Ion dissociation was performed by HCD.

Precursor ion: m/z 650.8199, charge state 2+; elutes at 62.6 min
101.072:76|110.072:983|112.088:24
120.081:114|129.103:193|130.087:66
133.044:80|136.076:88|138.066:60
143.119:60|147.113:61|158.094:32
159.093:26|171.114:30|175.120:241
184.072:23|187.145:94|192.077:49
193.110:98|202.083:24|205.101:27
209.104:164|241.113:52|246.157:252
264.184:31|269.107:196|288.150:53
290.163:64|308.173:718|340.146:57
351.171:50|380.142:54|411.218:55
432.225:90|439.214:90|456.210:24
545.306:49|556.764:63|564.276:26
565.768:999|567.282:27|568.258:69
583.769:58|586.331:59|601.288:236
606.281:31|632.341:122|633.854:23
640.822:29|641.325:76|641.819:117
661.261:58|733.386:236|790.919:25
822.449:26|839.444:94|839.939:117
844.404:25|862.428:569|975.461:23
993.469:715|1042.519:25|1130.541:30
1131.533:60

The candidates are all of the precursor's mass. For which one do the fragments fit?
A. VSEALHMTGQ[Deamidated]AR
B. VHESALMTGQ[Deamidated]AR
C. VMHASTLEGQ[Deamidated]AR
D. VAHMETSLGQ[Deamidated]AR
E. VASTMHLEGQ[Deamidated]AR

D - VAHMETSLGQ[Deamidated]AR.

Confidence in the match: 99%
Ions assigned: y1 at 175.120, y2 at 246.157, y4 at 432.225, y5 at 545.306, y6 at 632.341, y7 at 733.386, y8 at 862.428, y9 at 993.469, y10 at 1130.541, y10^2+ at 565.768, y11^2+ at 601.288, b2 at 171.114, b3 at 308.173, b4 at 439.214, b5 at 568.258, y1-NH3 at 158.094, y9-H2O at 975.461, y10-H2O^2+ at 556.764, b3-H2O at 290.163, a2 at 143.119, a4 at 411.218, prec-H2O^2+ at 641.819, int AH at 209.104, int HM-CO at 241.113, int HM at 269.107, int AHM at 340.146, immonium H at 110.072, immonium R-NH3 at 112.088